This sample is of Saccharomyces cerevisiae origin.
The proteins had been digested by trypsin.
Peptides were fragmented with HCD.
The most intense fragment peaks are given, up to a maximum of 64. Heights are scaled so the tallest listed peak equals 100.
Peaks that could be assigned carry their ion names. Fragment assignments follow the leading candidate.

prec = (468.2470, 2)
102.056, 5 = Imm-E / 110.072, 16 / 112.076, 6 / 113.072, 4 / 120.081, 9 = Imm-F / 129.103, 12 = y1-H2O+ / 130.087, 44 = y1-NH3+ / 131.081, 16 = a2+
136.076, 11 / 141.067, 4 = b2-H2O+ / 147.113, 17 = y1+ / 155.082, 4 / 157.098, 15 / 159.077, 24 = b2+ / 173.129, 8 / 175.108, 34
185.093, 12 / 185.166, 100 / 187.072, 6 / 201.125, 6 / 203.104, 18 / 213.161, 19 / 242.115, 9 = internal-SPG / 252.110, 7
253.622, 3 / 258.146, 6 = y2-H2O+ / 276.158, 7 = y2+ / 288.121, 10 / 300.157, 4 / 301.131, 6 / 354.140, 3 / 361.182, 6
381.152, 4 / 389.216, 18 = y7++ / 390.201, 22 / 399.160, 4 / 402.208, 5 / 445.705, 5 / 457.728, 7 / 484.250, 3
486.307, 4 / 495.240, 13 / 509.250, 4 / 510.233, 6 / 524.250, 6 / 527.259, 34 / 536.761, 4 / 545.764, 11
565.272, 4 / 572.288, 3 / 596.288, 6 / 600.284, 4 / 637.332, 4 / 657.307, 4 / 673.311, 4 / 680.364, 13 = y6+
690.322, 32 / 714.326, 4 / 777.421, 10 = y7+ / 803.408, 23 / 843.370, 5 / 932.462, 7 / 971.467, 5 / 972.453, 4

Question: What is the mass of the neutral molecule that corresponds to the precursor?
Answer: Subtract 1.00728 from the m/z and multiply the result by 2: 934.479 Da.

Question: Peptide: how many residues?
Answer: 9 residues long.

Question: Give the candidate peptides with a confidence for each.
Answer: ASPGFTVEK (almost certain, 99%)

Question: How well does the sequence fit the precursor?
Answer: The error is +3.7 ppm relative to the theoretical m/z of 468.2453.

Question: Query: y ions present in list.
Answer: y1, y2, y6 and y7.

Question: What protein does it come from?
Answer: Protein ATP11, mitochondrial (ATP11, P32453), residues 300 to 308.

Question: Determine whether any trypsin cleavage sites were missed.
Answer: None were missed.